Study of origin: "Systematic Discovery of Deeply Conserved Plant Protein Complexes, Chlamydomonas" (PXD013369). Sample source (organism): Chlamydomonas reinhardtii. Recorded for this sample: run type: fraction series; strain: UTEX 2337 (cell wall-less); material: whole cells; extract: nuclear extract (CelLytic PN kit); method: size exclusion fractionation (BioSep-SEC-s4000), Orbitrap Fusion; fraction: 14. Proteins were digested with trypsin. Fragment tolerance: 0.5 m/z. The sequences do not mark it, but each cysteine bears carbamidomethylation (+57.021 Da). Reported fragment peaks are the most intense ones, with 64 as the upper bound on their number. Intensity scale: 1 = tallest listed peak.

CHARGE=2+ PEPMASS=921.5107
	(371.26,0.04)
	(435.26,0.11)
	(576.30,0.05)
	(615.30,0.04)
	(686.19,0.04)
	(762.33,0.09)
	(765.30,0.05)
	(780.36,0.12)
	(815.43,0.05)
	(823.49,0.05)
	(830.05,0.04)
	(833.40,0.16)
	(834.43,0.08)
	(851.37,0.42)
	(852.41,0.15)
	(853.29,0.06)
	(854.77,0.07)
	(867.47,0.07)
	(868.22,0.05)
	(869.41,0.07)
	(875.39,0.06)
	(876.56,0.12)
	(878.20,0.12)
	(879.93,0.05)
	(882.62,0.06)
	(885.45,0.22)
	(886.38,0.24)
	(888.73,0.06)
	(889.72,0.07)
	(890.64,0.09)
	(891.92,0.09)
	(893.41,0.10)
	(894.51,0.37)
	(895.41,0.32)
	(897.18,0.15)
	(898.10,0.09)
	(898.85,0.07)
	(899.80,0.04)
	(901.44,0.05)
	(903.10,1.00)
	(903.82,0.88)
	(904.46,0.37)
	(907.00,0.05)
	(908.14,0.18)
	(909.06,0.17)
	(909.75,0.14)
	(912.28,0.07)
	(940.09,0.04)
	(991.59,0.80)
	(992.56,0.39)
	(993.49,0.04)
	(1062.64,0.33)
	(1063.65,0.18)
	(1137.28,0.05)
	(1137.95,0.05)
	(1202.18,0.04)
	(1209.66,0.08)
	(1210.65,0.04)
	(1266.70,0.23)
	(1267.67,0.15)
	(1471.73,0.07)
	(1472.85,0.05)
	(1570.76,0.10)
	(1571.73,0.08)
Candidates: {"DFSLLGFAPEPLALVPR": "99%"}
Molecular formula: C88H136N20O23
Precursor error: -1.0 ppm
Intensity explained: 44%
Cleavages seen: 7 of 16
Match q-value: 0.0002
Source protein: Uncharacterized protein (CHLRE_10g423800v5, A8ICD8)
Position in protein: 515-531
Neutral mass: 1841.007 Da
Residues whose order the peaks leave open: D1-L5, E10-L14, P16-R17
Peak identities:
371.26 y(3)
435.26 a(4)
576.30 b(5)
615.30 b(6)-H2O
762.33 b(7)-H2O
780.36 b(7)
823.49 a(8)
833.40 b(8)-H2O
834.43 b(8)-H2O iso1
851.37 b(8)
852.41 b(8) iso1
876.56 y(8)-H2O
894.51 y(8)
991.59 y(9)
992.56 y(9) iso1
1062.64 y(10)
1063.65 y(10) iso1
1209.66 y(11)
1210.65 y(11) iso1
1266.70 y(12)
1267.67 y(12) iso1
1471.73 b(14)
1472.85 b(14) iso1
1570.76 b(15)
1571.73 b(15) iso1